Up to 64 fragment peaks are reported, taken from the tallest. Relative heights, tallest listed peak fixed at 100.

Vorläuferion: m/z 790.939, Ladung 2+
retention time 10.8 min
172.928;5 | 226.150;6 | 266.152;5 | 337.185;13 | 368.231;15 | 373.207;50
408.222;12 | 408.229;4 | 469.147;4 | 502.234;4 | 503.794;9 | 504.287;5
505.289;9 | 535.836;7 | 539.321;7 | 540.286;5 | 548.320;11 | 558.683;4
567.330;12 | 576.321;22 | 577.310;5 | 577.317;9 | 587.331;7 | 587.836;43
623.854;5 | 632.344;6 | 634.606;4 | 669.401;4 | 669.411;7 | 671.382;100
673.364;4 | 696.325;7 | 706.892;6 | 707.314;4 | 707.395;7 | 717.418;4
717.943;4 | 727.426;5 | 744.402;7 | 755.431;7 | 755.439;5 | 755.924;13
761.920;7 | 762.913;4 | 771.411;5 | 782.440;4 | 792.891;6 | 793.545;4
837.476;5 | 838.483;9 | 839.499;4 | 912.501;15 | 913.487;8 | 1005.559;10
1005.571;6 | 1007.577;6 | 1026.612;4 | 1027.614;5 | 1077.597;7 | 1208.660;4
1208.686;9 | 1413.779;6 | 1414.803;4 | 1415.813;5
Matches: {"APAPAPAPAPAPAKPKE": "very likely"}
Elemental formula: C73H117N19O20 | Theoretical neutral mass: 1579.8722 Da | Share of listed intensity explained: 52% | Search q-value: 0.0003 | Observed mass: 1579.863 Da
Identified fragments: 373.207 = y3 | 669.401 = y6 | 837.476 = y8 | 1005.571 = y10 | 587.331 = y12²⁺ | 671.382 = y14²⁺ | 706.892 = y15²⁺ | 755.431 = y16²⁺ | 337.185 = b4 | 408.222 = b5 | 576.321 = b7 | 673.364 = b8 | 744.402 = b9 | 912.501 = b11 | 1208.686 = b14 | 717.418 = b16²⁺ | 1415.813 = b16-H2O | 548.320 = a7 | 782.440 = prec-NH3²⁺ | 266.152 = int(PAP) | 368.231 = int(APAK) | 707.395 = y15²⁺ 13C

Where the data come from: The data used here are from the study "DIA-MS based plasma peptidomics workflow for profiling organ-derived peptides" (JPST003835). Material from Mus musculus was analysed. Sample conditions: material: muscle; extract: endogenous peptide extract. Enzyme: none (no digestion step). Data acquired on timsTOF HT.